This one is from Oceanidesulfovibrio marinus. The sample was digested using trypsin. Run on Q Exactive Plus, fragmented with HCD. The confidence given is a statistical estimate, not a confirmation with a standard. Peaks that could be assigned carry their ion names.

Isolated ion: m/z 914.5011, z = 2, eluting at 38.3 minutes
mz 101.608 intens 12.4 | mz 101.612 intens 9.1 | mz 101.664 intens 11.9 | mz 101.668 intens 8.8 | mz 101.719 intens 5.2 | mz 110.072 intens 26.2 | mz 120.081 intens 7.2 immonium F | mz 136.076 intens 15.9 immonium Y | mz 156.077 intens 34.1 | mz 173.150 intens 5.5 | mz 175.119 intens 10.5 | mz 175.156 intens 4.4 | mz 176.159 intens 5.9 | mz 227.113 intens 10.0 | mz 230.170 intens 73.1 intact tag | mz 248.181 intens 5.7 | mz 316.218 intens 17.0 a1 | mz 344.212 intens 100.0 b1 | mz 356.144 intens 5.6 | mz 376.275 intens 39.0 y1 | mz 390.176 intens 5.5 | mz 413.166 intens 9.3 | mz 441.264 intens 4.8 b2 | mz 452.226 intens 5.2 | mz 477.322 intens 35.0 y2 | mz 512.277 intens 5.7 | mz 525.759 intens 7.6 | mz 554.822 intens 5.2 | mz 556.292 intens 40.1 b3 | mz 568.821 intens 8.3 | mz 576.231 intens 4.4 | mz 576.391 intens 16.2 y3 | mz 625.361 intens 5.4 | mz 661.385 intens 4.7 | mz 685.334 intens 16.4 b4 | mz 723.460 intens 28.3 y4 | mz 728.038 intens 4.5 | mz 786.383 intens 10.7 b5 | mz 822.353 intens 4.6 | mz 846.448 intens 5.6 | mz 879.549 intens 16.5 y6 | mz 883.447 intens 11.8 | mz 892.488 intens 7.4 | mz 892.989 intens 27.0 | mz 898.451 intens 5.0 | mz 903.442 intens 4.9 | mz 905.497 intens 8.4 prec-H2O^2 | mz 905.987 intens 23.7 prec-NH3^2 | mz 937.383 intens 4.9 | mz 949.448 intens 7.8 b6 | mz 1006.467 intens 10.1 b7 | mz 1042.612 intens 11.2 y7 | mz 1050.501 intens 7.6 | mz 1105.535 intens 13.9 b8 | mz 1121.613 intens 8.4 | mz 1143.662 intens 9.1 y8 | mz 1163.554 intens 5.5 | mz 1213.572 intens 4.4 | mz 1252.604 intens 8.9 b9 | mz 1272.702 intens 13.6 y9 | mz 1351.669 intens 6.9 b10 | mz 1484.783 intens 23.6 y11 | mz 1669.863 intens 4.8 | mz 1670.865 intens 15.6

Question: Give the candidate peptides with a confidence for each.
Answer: (+229.16)-NPDETYGVFVTK(+229.16)
Assignment confidence: 0.99
Could also be: n/a

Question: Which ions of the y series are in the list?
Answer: y1, y2, y3, y4, y6, y7, y8, y9 and y11.

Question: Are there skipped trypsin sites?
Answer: Zero missed sites.

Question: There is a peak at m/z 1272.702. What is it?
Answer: m/z 1272.702 represents y9, namely the last 9 residues (ETYGVFVTK), charge 1+.

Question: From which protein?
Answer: Trehalose 6-phosphate synthase (E8L03_05590, A0ABX6NCW7), residues 365 to 376 (not unique: other genes encoding it, 1).